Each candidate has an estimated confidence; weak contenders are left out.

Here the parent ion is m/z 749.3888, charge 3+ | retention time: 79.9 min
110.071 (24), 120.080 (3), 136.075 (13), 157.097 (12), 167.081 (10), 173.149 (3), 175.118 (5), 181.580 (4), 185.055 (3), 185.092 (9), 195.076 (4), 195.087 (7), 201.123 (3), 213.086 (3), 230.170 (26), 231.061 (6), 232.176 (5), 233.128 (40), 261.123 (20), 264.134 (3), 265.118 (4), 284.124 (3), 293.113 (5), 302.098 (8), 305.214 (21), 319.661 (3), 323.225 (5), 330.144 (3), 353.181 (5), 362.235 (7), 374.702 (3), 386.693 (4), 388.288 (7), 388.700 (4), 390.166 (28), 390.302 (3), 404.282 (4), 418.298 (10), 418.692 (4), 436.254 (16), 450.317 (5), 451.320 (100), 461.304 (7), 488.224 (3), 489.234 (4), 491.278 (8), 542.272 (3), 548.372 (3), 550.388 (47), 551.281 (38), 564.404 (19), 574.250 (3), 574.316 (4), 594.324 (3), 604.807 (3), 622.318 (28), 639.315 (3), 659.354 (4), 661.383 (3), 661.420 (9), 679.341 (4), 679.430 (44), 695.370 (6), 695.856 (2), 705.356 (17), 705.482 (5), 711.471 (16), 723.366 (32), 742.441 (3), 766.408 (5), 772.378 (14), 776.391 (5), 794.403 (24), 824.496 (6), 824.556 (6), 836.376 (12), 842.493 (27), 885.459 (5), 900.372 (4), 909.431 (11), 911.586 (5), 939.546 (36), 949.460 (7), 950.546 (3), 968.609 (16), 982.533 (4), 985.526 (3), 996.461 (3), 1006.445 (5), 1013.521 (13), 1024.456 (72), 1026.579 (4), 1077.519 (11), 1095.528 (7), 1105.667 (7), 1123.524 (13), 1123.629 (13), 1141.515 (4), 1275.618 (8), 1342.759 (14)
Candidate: (tmtpro)-MDATAN(deam)DVPSPYEVK(tmtpro) (99%)
Formula: C86[13C]14H158N18[15N]4O33S | Error: +0.5 ppm | Bond coverage: 14 of 14 | Species: Mus musculus
Explained peaks:
m/z 136.075: immonium Y
m/z 157.097: int PS-CO
m/z 167.081: int PS-H2O
m/z 185.092: int PS
m/z 231.061: int N(deam)D
m/z 233.128: int PY-CO
m/z 261.123: int PY
m/z 265.118: int YE-CO
m/z 293.113: int YE
m/z 302.098: int AN(deam)D
m/z 305.214: tag ion
m/z 390.166: int PYE
m/z 436.254: b(1)
m/z 451.320: y(1)
m/z 489.234: int PYEV
m/z 550.388: y(2)
m/z 551.281: b(2)
m/z 574.250: int PSPYE
m/z 594.324: a(3)
m/z 622.318: b(3)
m/z 661.420: y(3)-H2O
m/z 679.430: y(3)
m/z 695.370: a(4)
m/z 705.356: b(4)-H2O
m/z 723.366: b(4)
m/z 766.408: a(5)
m/z 776.391: b(5)-H2O
m/z 794.403: b(5)
m/z 842.493: y(4)
m/z 909.431: b(6)
m/z 939.546: y(5)
m/z 996.461: a(7)
m/z 1006.445: b(7)-H2O
m/z 1024.456: b(7)
m/z 1026.579: y(6)
m/z 1095.528: a(8)
m/z 1123.524: b(8)
m/z 1123.629: y(7)

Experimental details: Sample from Mus musculus. Experimental condition: material: chondrocytes; extract: total protein (unenriched); fraction: 06. The digest was prepared with trypsin. Acquired on Orbitrap Fusion Lumos.